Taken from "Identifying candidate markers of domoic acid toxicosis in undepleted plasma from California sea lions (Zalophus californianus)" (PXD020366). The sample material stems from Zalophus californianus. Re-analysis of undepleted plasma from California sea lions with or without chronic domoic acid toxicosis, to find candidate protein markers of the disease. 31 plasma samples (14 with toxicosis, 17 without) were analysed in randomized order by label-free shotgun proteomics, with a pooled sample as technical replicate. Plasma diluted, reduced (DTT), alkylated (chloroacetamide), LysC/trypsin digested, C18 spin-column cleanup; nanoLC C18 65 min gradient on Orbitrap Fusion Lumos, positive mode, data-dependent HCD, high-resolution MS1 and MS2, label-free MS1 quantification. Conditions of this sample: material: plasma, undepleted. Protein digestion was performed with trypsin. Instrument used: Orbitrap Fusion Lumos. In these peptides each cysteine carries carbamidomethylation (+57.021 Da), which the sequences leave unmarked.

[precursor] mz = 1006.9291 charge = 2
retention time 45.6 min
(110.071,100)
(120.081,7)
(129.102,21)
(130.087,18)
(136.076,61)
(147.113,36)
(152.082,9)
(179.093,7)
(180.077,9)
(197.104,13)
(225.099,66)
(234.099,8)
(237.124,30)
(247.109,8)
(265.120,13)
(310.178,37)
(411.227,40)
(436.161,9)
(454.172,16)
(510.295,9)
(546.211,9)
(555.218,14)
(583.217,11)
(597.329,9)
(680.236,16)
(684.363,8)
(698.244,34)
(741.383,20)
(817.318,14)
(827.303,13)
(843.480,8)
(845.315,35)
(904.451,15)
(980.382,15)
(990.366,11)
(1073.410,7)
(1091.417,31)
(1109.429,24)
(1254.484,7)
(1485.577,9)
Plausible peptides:
* HSGGDEDFYTYGSSVTYK, probability 0.99
Intensity explained: 92%; Cleavages seen: 13 of 17; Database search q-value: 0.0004; Source protein: C4b-binding protein alpha chain isoform X1 (C4BPA, A0A6J2ESF8); Position in protein: 214-231; Observed mass: 2011.844 Da
Fragment matches: imm(H) (110.07), imm(F) (120.08), y1-H2O (129.10), y1-NH3 (130.09), imm(Y) (136.08), y1 (147.11), a2 (197.10), b2 (225.10), YT-CO internal (237.12), YT-H2O internal (247.11), YT internal (265.12), y2 (310.18), y3 (411.23), b5-H2O (436.16), b5 (454.17), y4 (510.30), b10-H2O^2 (546.21), b10^2 (555.22), b6 (583.22), y5 (597.33), b7-H2O (680.24), y6 (684.36), b7 (698.24), y7 (741.38), a8 (817.32), b8-H2O (827.30), b8 (845.32), y8 (904.45), b9-H2O (990.37), b10-H2O (1091.42), b10 (1109.43), b11-H2O (1254.48), b14-H2O (1485.58)